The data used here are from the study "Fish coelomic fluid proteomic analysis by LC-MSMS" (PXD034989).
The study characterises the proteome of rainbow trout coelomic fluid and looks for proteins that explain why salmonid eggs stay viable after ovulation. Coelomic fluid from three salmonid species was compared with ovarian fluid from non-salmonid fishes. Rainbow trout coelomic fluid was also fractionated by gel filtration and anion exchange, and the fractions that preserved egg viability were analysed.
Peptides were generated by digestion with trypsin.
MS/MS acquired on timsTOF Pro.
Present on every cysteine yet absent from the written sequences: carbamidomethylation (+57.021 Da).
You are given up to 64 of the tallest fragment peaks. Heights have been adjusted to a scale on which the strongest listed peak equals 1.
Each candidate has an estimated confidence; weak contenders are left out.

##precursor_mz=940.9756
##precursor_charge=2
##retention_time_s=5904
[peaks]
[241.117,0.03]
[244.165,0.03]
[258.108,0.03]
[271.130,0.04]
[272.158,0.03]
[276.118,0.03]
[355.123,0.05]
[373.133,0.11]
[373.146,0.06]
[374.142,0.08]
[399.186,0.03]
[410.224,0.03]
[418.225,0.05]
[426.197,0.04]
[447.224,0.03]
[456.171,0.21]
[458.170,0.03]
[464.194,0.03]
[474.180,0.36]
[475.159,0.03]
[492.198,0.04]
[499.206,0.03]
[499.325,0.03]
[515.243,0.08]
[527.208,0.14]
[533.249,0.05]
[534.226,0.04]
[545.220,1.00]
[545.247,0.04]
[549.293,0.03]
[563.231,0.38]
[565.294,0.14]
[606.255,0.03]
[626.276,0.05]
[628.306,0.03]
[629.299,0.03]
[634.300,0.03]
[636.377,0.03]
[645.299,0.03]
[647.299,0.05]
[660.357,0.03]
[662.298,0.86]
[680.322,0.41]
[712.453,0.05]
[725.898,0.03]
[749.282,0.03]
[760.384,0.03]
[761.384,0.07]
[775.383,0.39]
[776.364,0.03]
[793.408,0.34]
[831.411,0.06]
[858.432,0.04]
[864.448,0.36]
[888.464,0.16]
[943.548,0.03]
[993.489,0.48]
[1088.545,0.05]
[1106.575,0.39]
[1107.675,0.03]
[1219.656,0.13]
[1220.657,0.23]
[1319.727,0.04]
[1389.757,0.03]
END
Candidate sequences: {"[Acetyl]-SSSSTAVLLEAIDFAAEK": 0.99}
Modified residues: acetylation on the N-terminus | Backbone bonds with an ion: 10 of 17 | Protein match: Guanosine-3',5'-bis(diphosphate) 3'-pyrophosphohydrolase MESH1 (hddc3, A0A8C1Y145) | Location: 2-19 | Precursor neutral mass: 1879.937 Da | Order not shown by the fragments: S1-T5, A15-K18
Fragment assignments:
ion	m/z
y4	418.225
y5	565.294
y6	680.322
y7	793.408
y8	864.448
y9	993.489
y10	1106.575
y11	1219.656
y13	1389.757
b5	492.198
b6	563.231
b7	662.298
b8	775.383
b9	888.464
b11	1088.545
b4-H2O	373.133
b5-H2O	474.180
b6-H2O	545.220
a3	276.118
a7	634.300
TAV internal	272.158
AIDF internal	447.224